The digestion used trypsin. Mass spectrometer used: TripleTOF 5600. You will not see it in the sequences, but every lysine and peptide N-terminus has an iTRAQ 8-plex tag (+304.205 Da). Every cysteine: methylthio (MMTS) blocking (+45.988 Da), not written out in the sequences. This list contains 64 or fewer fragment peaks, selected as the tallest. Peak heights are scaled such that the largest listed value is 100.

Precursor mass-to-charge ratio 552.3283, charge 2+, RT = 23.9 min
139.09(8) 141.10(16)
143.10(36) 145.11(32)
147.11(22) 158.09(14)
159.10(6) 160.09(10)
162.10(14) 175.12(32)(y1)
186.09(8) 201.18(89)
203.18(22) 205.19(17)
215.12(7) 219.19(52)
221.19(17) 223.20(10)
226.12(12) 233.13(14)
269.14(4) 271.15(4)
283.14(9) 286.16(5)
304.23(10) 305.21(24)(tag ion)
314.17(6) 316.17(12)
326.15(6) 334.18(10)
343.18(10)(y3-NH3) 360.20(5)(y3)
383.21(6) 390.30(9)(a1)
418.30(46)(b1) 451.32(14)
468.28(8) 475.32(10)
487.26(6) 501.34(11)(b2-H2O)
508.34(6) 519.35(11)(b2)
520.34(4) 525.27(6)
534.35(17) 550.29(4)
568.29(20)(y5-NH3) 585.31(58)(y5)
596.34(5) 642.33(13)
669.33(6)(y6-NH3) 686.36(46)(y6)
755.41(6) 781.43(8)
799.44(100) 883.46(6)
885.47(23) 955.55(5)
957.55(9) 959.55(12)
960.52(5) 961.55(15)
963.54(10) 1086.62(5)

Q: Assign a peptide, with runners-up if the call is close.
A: LTPQGQR, probability 85%

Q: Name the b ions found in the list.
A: b1 and b2.

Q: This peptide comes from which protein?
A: Small ribosomal subunit protein eS19 (RPS19, P39019), residues 123 to 129.